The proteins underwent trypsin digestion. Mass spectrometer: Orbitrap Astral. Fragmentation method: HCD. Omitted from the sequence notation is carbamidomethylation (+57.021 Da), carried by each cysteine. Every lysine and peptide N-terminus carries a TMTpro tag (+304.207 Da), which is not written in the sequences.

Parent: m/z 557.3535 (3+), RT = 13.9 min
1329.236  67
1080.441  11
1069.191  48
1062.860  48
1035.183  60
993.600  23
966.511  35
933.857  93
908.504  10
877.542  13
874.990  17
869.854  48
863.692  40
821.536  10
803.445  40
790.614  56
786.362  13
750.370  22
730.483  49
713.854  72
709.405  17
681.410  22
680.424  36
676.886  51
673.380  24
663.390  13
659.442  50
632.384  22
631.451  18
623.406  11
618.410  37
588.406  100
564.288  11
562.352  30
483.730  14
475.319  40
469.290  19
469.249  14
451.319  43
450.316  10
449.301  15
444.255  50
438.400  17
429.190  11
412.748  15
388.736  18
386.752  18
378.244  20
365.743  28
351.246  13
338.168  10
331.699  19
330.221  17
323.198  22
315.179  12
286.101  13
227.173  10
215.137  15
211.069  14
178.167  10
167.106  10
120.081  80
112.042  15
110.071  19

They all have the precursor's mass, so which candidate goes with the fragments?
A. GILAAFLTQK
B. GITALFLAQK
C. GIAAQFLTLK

A: GILAAFLTQK. The counts of b and y ions that match are 7 for A, 2 for B and 2 for C.

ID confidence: secure, 99%
Fragment matches:
120.081 → imm(F)
451.319 → y1
475.319 → b2
562.352 → y2-NH3
588.406 → b3
659.442 → b4
663.390 → y3-NH3
680.424 → y3
730.483 → b5
877.542 → b6
993.600 → y6-H2O